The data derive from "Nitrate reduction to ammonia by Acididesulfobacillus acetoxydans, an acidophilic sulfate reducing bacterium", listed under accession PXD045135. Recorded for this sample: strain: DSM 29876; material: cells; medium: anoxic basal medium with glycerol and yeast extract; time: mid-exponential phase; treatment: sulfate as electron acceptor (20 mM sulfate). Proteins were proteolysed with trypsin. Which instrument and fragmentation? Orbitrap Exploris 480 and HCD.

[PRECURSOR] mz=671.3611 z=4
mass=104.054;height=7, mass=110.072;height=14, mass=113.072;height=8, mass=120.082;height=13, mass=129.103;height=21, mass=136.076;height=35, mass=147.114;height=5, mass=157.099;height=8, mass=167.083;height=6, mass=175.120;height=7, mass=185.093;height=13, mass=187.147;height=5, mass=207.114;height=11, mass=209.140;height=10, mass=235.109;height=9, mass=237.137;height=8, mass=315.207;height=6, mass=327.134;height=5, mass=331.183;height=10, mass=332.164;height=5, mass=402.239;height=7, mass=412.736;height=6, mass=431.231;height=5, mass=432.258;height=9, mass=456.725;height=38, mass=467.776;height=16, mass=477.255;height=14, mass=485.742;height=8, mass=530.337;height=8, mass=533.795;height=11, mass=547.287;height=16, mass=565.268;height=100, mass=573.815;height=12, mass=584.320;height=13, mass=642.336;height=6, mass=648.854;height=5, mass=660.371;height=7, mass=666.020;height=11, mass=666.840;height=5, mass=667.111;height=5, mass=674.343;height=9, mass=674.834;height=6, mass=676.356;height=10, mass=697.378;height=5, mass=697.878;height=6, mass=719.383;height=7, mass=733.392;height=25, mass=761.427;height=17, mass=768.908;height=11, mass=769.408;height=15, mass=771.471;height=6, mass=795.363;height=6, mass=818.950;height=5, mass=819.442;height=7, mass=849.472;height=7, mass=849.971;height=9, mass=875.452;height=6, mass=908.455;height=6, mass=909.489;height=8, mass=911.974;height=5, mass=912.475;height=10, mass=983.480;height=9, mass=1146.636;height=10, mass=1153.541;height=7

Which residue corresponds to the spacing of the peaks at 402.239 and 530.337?
A residue mass of 128.095, that of lysine (K), matches the observed gap of 128.098.

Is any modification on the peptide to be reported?
No reportable modification.

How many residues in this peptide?
24 residues in total.

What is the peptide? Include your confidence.
HVLHTVHELVEGNAPDYQIKSPAK [0.99]

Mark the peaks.
m/z 110.07: imm(H)
m/z 129.10: y1-H2O
m/z 136.08: imm(Y)
m/z 147.11: y1
m/z 209.14: a2
m/z 237.14: b2
m/z 315.21: y3
m/z 402.24: y4
m/z 412.74: b7^2
m/z 467.78: y8^2
m/z 477.26: b8^2
m/z 530.34: y5
m/z 533.80: b9^2
m/z 573.82: y10^2
m/z 666.02: y18^3
m/z 667.11: p-NH3^4
m/z 676.36: b12^2
m/z 733.39: b13^2
m/z 768.91: b14^2
m/z 769.41: b14^2 13C
m/z 771.47: y7
m/z 1146.64: y10

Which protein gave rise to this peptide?
Carbon monoxide dehydrogenase (DEACI_1305, A0A8S0WZ83), residues 119 to 142.

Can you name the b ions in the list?
b2, b7, b8, b9, b12, b13 and b14.